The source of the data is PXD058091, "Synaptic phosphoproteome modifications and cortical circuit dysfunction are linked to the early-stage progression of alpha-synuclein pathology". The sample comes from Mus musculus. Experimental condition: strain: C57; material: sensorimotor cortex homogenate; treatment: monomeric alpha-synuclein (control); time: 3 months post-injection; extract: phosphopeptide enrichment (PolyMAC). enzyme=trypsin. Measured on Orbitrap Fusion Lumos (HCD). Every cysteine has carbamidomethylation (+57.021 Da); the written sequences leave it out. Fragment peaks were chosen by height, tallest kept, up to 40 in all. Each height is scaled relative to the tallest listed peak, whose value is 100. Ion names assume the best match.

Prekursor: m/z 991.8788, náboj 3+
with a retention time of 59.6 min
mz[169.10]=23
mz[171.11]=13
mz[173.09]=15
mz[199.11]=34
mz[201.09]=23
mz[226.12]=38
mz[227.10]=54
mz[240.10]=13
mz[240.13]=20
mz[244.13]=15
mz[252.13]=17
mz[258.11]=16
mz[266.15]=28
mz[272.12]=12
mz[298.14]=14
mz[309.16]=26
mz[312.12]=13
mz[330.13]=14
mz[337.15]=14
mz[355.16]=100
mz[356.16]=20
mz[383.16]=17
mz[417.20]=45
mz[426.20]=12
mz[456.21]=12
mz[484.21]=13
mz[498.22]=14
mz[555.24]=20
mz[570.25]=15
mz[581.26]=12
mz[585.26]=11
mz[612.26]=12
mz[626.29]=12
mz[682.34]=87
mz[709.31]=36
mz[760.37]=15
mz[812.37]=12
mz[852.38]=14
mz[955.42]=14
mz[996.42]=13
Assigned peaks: b2 201.09, b3 258.11, b4 355.16, b5 426.20, b3-H2O 240.10, b4-H2O 337.15, a2 173.09, GPA internal 226.12, PAA internal 240.13
Assignment: AEGPAAALEPRALGCRLSLVLRPSGQQR
P(correct): 0.60
Precursor neutral mass: 2972.615 Da